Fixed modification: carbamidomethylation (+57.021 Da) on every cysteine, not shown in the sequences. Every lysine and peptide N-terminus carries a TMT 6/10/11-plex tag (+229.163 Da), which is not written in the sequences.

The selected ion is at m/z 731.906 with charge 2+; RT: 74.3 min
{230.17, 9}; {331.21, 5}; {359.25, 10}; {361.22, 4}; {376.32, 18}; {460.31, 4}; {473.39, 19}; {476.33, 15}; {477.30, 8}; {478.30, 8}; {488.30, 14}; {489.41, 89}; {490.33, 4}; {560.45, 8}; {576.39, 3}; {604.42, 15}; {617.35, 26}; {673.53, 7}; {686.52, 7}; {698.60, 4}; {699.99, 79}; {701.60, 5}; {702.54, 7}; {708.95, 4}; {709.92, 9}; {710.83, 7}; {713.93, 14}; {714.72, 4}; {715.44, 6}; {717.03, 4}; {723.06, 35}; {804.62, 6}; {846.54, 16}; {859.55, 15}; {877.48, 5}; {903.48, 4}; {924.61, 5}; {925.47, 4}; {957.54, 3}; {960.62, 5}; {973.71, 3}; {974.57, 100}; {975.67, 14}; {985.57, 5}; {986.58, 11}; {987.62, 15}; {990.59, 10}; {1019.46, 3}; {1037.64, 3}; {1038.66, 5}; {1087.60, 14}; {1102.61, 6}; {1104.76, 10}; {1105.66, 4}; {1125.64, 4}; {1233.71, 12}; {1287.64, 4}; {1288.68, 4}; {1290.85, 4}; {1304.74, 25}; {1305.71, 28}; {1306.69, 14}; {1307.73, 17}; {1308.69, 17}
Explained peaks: 331.21 (a1) | 359.25 (b1) | 376.32 (y1) | 460.31 (a2) | 488.30 (b2) | 489.41 (y2) | 490.33 (y2 M+1) | 604.42 (y3) | 617.35 (b3) | 702.54 (a4) | 715.44 (y4-H2O) | 723.06 (precursor-H2O++) | 846.54 (y5) | 859.55 (b5) | 974.57 (b6) | 1087.60 (b7) | 1104.76 (y7) | 1105.66 (y7 M+1)
Candidate peptides:
#1 EEELEDIK - 99%
Modifications: only the fixed ones; Elemental formula: C58[13C]8H109N11[15N]2O23; Bonds covered: 6 of 7; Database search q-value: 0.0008; Protein: Ubiquitin carboxyl-terminal hydrolase 34 (USP34, Q70CQ2); Position in protein: 2915-2922; Observed mass: 1461.797 Da; Order taken from the database: L4-E5

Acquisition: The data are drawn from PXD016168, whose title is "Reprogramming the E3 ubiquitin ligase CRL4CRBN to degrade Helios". The sample under study is from Homo sapiens. The protease used was trypsin. Spectra from Orbitrap Fusion Lumos, fragmentation method CID. Fragment tolerance: 0.5 m/z.